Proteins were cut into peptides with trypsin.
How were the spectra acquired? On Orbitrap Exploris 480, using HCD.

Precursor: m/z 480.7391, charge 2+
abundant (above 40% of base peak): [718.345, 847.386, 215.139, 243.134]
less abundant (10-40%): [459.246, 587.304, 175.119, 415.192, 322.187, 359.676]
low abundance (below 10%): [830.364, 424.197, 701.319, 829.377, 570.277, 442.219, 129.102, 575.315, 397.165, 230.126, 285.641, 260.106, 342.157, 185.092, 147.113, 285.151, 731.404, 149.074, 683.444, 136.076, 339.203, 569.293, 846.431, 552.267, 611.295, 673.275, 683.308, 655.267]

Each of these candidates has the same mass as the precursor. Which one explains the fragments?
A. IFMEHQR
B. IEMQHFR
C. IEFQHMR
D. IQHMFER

B (IEMQHFR). A count of matched b and y ions gives 3 for A, 9 for B, 6 for C and 3 for D.

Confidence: secure, 99%
Interpreted peaks: y1 (175.119) | y2 (322.187) | y3 (459.246) | y4 (587.304) | y5 (718.345) | y5(2+) (359.676) | y6 (847.386) | y6(2+) (424.197) | b2 (243.134) | y3-17 (442.219) | y4-18 (569.293) | y4-17 (570.277) | y4-17(2+) (285.641) | y5-17 (701.319) | y6-18 (829.377) | y6-17 (830.364) | y6-18(2+) (415.192) | a2 (215.139) | MQ internal (260.106) | MQH internal (397.165)